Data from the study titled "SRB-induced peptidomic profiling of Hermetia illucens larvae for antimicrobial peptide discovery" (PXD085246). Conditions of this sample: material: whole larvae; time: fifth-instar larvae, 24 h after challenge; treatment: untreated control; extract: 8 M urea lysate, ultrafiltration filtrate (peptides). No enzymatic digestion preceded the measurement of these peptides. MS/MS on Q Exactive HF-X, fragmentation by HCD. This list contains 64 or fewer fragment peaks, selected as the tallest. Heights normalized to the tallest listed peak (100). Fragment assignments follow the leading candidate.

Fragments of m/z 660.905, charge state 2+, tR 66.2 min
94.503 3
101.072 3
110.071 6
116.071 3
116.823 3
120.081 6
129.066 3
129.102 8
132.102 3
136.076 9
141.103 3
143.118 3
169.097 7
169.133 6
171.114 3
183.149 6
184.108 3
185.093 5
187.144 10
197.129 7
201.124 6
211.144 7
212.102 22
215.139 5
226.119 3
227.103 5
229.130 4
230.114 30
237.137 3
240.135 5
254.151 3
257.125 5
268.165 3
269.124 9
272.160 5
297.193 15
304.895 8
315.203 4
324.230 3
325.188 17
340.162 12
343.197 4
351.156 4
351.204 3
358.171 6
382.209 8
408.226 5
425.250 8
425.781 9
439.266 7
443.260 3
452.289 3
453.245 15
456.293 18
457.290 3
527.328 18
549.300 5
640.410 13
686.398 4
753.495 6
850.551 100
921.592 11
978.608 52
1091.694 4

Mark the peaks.
101.072 -> a2, 129.066 -> b2, 141.103 -> int AP-28, 143.118 -> int IG-28, 169.097 -> int AP, 171.114 -> int IG, 183.149 -> int PL-28, 187.144 -> int TI-28, 197.129 -> int TI-18, 211.144 -> int PL, 212.102 -> b3-18, 215.139 -> int TI, 226.119 -> int GAP, 230.114 -> b3, 254.151 -> int TIG-18, 272.160 -> int TIG, 315.203 -> a4, 324.230 -> int PLL, 325.188 -> b4-18, 343.197 -> b4, 382.209 -> b5-18, 425.781 -> y8(2+), 439.266 -> y4-17, 453.245 -> b6-18, 456.293 -> y4, 527.328 -> y5, 640.410 -> y6, 753.495 -> y7, 850.551 -> y8, 921.592 -> y9, 978.608 -> y10, 1091.694 -> y11

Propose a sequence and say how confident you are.
GATIGAPLLAPRLA
Certainty: very high, 99%